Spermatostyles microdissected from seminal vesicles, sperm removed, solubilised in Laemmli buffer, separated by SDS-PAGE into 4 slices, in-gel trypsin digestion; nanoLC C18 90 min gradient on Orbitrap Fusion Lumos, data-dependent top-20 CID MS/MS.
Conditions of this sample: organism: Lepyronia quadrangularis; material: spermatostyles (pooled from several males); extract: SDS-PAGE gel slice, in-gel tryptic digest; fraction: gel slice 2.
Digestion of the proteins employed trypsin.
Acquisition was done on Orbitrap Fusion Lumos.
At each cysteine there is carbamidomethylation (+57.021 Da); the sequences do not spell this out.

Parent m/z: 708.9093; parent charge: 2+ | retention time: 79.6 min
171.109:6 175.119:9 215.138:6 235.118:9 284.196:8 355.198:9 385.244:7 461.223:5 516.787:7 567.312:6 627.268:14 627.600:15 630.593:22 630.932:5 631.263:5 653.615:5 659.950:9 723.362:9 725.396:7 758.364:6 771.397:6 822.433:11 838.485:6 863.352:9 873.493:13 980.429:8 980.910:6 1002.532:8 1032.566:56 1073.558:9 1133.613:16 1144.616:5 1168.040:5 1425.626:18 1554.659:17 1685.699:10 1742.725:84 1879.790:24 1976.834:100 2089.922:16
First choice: GLITPIVFDADKK
How sure: good
Molecular formula: C66H109N15O19
Calculated mass: 1415.8024 Da
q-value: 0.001
Identified fragments: y6 723.362, y7 822.433, y9 1032.566, y9^2 516.787, y10 1133.613, y10^2 567.312, b3 284.196, b4 385.244